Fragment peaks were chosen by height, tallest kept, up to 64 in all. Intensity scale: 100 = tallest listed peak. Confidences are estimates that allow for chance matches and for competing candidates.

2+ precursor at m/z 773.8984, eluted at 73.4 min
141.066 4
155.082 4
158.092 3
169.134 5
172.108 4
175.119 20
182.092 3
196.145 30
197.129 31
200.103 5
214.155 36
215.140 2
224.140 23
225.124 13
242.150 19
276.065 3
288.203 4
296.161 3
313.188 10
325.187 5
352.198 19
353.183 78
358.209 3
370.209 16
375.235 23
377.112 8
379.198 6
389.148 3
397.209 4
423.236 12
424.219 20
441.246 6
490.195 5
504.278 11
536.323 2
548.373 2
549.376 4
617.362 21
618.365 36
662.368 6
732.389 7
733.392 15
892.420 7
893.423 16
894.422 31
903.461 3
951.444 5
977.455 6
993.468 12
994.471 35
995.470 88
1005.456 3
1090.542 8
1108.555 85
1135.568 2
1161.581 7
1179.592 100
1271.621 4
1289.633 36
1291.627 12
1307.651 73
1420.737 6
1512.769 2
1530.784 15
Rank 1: QLQALTC(+57.02)DLESLR
Estimated confidence: 0.99
Mods: carbamidomethylation on C7; Theoretical neutral mass: 1545.7821 Da; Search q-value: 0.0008; From protein: Glial fibrillary acidic protein (Gfap, P47819); Neutral mass: 1545.782 Da
Identified fragments:
141.066 4 unknown
155.082 4 unknown
158.092 3 y1-NH3
169.134 5 unknown
172.108 4 unknown
175.119 20 y1
182.092 3 unknown
196.145 30 unknown
197.129 31 unknown
200.103 5 unknown
214.155 36 a2
215.140 2 unknown
224.140 23 b2-H2O
225.124 13 b2-NH3
242.150 19 b2
276.065 3 unknown
288.203 4 y2
296.161 3 unknown
313.188 10 int LQA
325.187 5 unknown
352.198 19 b3-H2O
353.183 78 b3-NH3
358.209 3 y3-NH3
370.209 16 b3
375.235 23 y3
377.112 8 int TC(+57.02)D
379.198 6 unknown
389.148 3 int C(+57.02)DL
397.209 4 unknown
423.236 12 b4-H2O
424.219 20 b4-NH3
441.246 6 b4
490.195 5 int LTC(+57.02)D
504.278 11 y4
536.323 2 b5-H2O
548.373 2 unknown
549.376 4 unknown
617.362 21 y5
618.365 36 unknown
662.368 6 unknown
732.389 7 y6
733.392 15 unknown
892.420 7 y7
893.423 16 unknown
894.422 31 unknown
903.461 3 unknown
951.444 5 unknown
977.455 6 unknown
993.468 12 y8
994.471 35 unknown
995.470 88 unknown
1005.456 3 unknown
1090.542 8 unknown
1108.555 85 unknown
1135.568 2 unknown
1161.581 7 unknown
1179.592 100 unknown
1271.621 4 unknown
1289.633 36 unknown
1291.627 12 unknown
1307.651 73 unknown
1420.737 6 unknown
1512.769 2 unknown
1530.784 15 unknown

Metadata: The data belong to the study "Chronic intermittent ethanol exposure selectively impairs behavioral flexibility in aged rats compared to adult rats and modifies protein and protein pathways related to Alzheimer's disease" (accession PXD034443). The sample was obtained from Rattus norvegicus. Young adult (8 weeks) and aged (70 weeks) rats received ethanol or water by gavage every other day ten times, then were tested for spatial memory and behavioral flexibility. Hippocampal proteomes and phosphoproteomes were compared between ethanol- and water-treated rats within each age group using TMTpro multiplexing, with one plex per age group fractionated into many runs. Recorded for this sample: material: hippocampus; time: young adult (8 weeks old at start); tmt mix: ethanol gavage and water gavage rats; fraction: 11. The proteins had been digested by trypsin. The instrument in this experiment was Q Exactive HF.